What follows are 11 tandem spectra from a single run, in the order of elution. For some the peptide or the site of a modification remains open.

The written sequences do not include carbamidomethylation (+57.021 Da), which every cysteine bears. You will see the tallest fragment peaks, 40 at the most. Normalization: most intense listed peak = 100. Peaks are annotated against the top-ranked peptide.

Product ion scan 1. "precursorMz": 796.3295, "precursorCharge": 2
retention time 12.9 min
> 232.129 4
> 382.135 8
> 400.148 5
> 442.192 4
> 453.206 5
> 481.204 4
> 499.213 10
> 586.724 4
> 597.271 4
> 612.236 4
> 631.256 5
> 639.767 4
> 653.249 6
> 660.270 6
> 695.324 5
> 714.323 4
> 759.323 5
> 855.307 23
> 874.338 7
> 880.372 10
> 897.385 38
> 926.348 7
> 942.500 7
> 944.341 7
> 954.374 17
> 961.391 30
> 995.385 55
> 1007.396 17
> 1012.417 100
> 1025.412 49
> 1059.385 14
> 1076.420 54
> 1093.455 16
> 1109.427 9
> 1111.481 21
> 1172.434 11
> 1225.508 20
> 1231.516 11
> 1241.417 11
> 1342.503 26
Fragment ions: 232.129: y2; 400.148: b5-17; 499.213: b6-17; 631.256: b7; 855.307: b9; 897.385: y9-64; 954.374: b10; 961.391: y9; 1007.396: b11-18; 1012.417: y10-64; 1025.412: b11; 1059.385: y10-17; 1076.420: y10; 1111.481: y11-64; 1172.434: b12; 1342.503: b14-18
Best hit: GTGSNVDSDVAM[Oxidation]STVN plus a sodium ion in place of a proton (+21.982 Da), site not determined [uncertain, 40%]

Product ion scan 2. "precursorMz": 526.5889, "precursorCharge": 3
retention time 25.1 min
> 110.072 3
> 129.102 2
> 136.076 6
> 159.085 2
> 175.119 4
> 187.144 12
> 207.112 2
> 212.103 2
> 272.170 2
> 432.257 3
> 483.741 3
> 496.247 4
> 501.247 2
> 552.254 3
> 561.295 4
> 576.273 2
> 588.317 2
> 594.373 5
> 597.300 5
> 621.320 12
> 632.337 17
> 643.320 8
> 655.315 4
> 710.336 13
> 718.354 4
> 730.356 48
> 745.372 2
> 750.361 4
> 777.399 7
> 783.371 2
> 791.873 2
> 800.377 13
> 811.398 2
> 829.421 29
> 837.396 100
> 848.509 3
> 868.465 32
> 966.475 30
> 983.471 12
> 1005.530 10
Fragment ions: 110.072: immonium H; 136.076: immonium Y; 175.119: y1; 483.741: y8(2+); 496.247: y4; 576.273: b10-18(2+); 643.320: y5; 730.356: y6; 811.398: y7-18; 829.421: y7; 966.475: y8
Best hit: TPNPW[Oxidation]HVSFSYAR [favoured, 65%]

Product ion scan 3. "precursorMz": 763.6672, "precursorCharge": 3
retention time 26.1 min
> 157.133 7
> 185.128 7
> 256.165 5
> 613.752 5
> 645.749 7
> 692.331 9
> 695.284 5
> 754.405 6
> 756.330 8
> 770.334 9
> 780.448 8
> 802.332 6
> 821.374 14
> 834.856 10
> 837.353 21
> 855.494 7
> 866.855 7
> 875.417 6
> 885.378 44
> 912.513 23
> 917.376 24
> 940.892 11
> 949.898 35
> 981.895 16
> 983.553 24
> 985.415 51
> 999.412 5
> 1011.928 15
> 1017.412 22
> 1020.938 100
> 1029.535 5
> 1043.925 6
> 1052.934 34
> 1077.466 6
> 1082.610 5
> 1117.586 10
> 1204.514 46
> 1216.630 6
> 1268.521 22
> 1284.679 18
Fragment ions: 157.133: a2; 185.128: b2; 256.165: b3; 692.331: y6-64; 756.330: y6; 770.334: y14-64(2+); 802.332: y14(2+); 821.374: y7-64; 834.856: y15-64(2+); 866.855: y15(2+); 885.378: y7; 917.376: y16(2+); 949.898: y17-64(2+); 981.895: y17(2+); 985.415: y18-64(2+); 1017.412: y18(2+); 1020.938: y19-64(2+); 1043.925: y19-18(2+); 1052.934: y19(2+); 1204.514: y11-64; 1268.521: y11
Best hit: ALAAETEVVDGPNDEGEM[Oxidation]FTR plus a sodium ion in place of a proton (+21.982 Da), site not determined [uncertain, 40%]

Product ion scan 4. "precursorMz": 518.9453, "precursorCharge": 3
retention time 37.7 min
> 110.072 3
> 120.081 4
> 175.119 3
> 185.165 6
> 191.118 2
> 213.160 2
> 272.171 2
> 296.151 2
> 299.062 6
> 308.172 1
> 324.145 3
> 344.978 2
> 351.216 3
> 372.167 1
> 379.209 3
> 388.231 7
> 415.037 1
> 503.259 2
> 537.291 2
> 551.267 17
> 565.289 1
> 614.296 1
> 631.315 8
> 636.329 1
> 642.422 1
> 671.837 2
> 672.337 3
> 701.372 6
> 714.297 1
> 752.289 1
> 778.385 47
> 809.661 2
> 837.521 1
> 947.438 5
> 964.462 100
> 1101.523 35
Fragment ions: 110.072: immonium H; 120.081: immonium F; 175.119: y1; 185.165: a2; 213.160: b2; 296.151: int(HW-28); 308.172: int(AVH); 324.145: int(HW); 379.209: int(AAVH); 388.231: y3; 503.259: y4; 551.267: y8(2+); 631.315: y5; 671.837: y11(2+); 672.337: y11(2+) iso1; 778.385: y6; 947.438: y7-17; 964.462: y7; 1101.523: y8
Best hit: VLAAVHWFQN[Deamidated]NVR [secure, 98%]
Calculated monoisotopic mass: 1553.8103 Da
Matched intensity: 88%
Stretches of unproven order: V1-L2, A3-V5, N11-V12

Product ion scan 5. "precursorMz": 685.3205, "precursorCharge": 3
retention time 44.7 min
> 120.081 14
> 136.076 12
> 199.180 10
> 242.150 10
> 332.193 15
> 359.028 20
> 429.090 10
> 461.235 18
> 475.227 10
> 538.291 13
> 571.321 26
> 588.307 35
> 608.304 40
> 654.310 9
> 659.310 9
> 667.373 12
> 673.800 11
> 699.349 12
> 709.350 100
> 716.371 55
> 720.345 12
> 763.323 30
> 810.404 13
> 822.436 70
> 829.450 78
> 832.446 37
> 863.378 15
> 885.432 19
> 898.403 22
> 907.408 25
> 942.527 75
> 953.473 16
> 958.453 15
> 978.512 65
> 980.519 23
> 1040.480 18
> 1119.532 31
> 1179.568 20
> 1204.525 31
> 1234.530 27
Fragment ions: 120.081: immonium F; 136.076: immonium Y; 242.150: b3; 332.193: y3; 461.235: y4; 608.304: y5; 709.350: y6; 763.323: y13(2+); 822.436: y7; 863.378: y15(2+); 898.403: y16-17(2+); 953.473: y8; 1234.530: y11
Best hit: AGLSSLYQDGSMLTFEGQK, carrying a sodium ion in place of a proton (+21.982 Da) at an undetermined site [probable, 90%]

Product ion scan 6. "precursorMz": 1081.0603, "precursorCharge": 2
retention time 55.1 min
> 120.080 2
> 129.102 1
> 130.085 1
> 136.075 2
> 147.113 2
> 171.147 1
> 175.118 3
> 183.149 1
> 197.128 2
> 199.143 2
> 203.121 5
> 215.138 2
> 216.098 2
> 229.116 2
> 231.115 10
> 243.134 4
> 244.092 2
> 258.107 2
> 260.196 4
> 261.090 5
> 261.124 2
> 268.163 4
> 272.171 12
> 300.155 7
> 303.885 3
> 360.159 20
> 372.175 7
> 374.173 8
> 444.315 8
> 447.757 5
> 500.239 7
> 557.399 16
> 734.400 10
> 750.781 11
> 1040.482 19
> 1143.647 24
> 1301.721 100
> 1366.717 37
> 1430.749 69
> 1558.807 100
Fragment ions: 129.102: y1-18; 130.085: y1-17; 147.113: y1; 197.128: int(TL-18); 203.121: a2; 215.138: int(TL); 216.098: int(GTG); 229.116: int(DL); 231.115: b2; 243.134: int(EL); 258.107: int(EGA); 260.196: y2; 261.090: int(ME); 300.155: int(LEG); 360.159: b3; 372.175: int(ELE); 374.173: int(MEL); 444.315: y4; 557.399: y5; 1143.647: y11; 1301.721: y13; 1430.749: y14; 1558.807: y16
Best hit: VMELEGAEGTGTLEADLALLK picked at isotope +1 [secure, 99%]
Calculated monoisotopic mass: 2159.1032 Da
Matched intensity: 77%
Stretches of unproven order: V1-M2, L4-E5, G6-A7, G9-T10, G11-D16, A18-L19

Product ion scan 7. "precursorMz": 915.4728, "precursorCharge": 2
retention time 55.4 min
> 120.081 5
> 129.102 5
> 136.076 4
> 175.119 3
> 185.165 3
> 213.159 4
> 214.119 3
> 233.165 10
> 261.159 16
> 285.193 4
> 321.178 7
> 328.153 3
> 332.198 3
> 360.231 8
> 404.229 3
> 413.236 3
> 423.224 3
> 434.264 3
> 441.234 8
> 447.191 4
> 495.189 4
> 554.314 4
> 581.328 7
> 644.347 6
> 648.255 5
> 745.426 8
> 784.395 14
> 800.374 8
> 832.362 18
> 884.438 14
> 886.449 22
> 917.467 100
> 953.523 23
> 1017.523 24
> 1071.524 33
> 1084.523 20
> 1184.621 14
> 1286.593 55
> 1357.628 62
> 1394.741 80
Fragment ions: 120.081: immonium F; 129.102: y1-18; 233.165: a2; 261.159: b2; 321.178: y3; 360.231: b3; 434.264: y4; 447.191: int(VW[Dioxidation]E); 495.189: int(W[Dioxidation]EF); 581.328: y5; 1084.523: y9; 1286.593: y11; 1357.628: y12
Best hit: FIVLASDGVW[Dioxidation]EFISSK [probable, 85%]
Calculated monoisotopic mass: 1828.9247 Da
Matched intensity: 33%
Stretches of unproven order: F1-I2, S6-D7, G8-E11, S14-K16

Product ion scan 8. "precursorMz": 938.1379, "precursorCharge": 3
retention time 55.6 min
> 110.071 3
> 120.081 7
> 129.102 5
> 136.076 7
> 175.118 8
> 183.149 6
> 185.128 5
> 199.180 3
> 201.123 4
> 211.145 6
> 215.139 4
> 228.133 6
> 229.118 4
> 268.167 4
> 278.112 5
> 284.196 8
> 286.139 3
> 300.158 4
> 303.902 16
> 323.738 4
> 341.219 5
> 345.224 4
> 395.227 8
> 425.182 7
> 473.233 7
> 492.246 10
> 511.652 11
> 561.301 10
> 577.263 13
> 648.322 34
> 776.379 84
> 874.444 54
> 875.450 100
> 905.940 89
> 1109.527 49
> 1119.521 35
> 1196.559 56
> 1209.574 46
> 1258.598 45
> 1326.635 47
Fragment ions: 120.081: immonium F; 175.118: y1; 185.128: b2; 284.196: b3; 341.219: int(ILN); 345.224: y3; 561.301: y5; 648.322: y6; 776.379: y7; 875.450: y8
Best hit: IAVILNEFGEETGIESSFVQSSEGIR picked at isotope +1 [favoured, 75%] / IAVILN[Deamidated]EFGEETGIESSFVQSSEGIR [outside chance, 15%]
The extra dalton could be deamidation or an isotope peak.

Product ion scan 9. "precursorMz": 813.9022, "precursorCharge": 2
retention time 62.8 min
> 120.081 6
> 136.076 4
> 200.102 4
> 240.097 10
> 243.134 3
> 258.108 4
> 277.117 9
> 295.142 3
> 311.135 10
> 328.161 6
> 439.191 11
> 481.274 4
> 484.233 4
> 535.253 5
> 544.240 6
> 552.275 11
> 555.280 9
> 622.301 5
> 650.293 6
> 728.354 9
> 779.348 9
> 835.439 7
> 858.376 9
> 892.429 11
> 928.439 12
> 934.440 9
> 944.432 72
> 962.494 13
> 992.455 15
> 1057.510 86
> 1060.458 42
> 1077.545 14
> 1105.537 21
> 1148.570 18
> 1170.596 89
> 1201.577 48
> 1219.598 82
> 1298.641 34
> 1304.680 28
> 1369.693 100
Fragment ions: 120.081: immonium F; 200.102: int(QA); 240.097: b2-18; 243.134: int(LE); 258.108: b2; 277.117: y2-18; 311.135: b3-18; 328.161: int(QAQ); 439.191: b4-18; 552.275: b5-18; 944.432: y8; 992.455: b9; 1057.510: y9; 1077.545: a10; 1105.537: b10; 1170.596: y10; 1201.577: b11-18; 1219.598: b11; 1298.641: y11; 1369.693: y12
Best hit: EQAQLISEALNLEF, carrying a sodium ion in place of a proton (+21.982 Da) at an undetermined site [probable, 90%]

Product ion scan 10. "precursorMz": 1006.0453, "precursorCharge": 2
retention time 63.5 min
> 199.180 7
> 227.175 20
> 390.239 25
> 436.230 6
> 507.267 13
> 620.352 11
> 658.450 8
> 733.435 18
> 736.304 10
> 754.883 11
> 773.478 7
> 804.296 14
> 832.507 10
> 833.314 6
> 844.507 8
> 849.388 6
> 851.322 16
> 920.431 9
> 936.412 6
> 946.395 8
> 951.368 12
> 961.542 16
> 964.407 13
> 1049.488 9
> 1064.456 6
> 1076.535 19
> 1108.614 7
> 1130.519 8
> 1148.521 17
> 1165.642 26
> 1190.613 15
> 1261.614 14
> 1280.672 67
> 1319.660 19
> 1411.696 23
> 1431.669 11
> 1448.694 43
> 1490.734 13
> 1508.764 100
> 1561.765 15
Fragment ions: 199.180: a2; 227.175: b2; 390.239: b3; 658.450: y6; 754.883: y14(2+); 773.478: y7; 844.507: y8; 1108.614: y10; 1165.642: y11; 1280.672: y12; 1411.696: y13; 1448.694: b13-18; 1490.734: y14-18; 1508.764: y14
Best hit: LIYLPMN[Deamidated]GTYADLLALTK [secure, 99%]
Calculated monoisotopic mass: 2010.0748 Da
Matched intensity: 54%
Stretches of unproven order: T9-Y10, L13-K18

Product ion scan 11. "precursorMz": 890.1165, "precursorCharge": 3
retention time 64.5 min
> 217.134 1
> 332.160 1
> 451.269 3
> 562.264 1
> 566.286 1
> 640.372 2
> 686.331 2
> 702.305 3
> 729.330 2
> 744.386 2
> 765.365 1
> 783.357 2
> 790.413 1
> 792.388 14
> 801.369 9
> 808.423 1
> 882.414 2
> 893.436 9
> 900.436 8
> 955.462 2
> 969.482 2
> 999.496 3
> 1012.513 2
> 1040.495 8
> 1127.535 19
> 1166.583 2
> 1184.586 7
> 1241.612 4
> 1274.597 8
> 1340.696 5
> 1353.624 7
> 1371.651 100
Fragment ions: 332.160: int(PFS); 451.269: y3; 566.286: y4; 686.331: y11(2+); 702.305: b8; 783.357: b9-18; 792.388: y6; 801.369: b9; 882.414: b10-18; 893.436: y7; 900.436: b10; 999.496: b11; 1040.495: y8; 1127.535: y9; 1166.583: b13-18; 1184.586: b13; 1274.597: y10; 1353.624: y11-18; 1371.651: y11
Best hit: N[Deamidated]GGSSGLQVVVQGIPFSFTPEDLYR [probable, 90%]
Calculated monoisotopic mass: 2667.3180 Da
Matched intensity: 89%
Stretches of unproven order: N1-Q8, Q12-G13, P20-E21, L23-R25

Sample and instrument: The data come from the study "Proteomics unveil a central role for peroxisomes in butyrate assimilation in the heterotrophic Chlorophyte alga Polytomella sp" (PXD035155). The analysed material came from Polytomella sp. SAG 198.80. Sample details: strain: SAG 198.80; material: cells; medium: HBP medium with butyrate (1 gC/L); time: exponential growth phase. Proteolysis: trypsin. Measured on Q Exactive HF.